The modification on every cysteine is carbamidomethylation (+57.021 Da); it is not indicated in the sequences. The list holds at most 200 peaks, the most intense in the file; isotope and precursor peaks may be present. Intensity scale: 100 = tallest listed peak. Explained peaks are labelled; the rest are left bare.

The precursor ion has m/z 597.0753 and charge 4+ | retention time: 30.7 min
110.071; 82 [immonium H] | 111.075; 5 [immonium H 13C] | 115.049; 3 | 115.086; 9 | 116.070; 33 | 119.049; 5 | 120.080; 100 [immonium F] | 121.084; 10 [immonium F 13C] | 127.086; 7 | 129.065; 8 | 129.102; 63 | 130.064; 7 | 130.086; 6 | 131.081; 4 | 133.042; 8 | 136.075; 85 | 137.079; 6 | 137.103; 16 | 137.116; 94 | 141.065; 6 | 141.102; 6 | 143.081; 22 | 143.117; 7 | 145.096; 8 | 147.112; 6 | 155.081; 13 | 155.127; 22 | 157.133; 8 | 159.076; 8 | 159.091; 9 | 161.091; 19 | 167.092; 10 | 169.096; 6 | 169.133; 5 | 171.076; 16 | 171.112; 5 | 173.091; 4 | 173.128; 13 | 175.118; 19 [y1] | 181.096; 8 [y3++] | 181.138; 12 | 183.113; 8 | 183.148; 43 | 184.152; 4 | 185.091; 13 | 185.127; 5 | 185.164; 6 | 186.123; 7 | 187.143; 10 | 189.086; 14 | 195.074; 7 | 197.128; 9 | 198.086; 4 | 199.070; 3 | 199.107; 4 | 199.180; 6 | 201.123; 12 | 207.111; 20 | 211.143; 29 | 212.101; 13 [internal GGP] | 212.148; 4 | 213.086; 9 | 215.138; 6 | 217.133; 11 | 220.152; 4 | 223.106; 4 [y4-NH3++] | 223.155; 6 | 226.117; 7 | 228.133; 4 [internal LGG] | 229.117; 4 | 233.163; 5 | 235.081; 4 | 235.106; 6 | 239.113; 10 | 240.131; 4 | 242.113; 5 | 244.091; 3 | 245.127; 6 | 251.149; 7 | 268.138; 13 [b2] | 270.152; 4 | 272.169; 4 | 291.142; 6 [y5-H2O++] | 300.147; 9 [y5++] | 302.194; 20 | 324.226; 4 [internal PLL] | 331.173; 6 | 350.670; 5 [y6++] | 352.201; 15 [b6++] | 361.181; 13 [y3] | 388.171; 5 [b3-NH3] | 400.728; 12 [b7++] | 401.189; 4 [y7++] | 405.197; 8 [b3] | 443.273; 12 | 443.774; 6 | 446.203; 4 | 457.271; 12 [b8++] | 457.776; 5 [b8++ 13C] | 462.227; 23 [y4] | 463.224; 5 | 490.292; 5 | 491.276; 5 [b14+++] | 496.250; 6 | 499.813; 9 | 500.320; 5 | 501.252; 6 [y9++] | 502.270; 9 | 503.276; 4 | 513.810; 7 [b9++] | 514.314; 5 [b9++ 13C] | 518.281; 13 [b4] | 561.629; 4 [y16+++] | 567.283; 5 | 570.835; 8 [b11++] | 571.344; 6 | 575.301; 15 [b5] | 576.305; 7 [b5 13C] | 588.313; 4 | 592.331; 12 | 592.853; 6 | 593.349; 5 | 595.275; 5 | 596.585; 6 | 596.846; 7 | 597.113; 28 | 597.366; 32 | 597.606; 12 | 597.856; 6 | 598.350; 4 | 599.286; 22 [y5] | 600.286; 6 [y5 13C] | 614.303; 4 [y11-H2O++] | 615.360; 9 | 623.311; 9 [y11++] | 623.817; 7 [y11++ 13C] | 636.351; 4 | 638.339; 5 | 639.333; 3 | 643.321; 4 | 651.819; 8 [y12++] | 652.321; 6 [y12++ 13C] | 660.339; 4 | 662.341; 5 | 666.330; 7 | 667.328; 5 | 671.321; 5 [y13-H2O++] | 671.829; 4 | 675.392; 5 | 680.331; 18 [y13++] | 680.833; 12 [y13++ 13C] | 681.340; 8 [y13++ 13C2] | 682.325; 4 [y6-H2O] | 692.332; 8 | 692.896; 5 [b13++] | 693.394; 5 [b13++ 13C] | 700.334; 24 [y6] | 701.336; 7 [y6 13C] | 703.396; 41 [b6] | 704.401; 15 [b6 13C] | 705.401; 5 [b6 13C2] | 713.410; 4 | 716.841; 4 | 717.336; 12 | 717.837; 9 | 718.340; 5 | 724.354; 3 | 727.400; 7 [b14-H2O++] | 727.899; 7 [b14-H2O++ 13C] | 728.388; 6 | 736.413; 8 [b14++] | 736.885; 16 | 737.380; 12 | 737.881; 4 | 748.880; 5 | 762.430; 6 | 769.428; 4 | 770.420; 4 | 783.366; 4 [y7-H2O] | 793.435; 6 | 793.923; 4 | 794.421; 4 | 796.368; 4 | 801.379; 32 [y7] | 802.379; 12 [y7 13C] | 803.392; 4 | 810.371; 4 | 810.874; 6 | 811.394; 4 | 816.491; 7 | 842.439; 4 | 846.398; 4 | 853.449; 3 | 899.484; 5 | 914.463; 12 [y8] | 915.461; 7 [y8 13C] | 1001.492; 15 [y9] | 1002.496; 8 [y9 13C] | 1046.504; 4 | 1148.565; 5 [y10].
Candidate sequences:
#1 (pyro)-QRHIGKPLLGGPFSLTTHTGER | confident
Modifications: cyclisation to pyroglutamate on the N-terminus | Theoretical neutral mass: 2384.2713 Da | Precursor mass error: +0.3 ppm | Intensity explained: 37% | Protein: Protein SCO1 homolog, mitochondrial (SCO1, O75880) | Residues: 128-149 | Organism: Homo sapiens | Neutral mass: 2384.272 Da

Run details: In terms of species, the sample is from Homo sapiens. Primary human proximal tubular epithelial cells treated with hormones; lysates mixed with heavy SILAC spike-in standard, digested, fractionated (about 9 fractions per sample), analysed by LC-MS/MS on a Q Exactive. Sample conditions: material: primary proximal tubular epithelial cells; method: SILAC spike-in (heavy reference), Q Exactive. MS/MS fragmentation: HCD.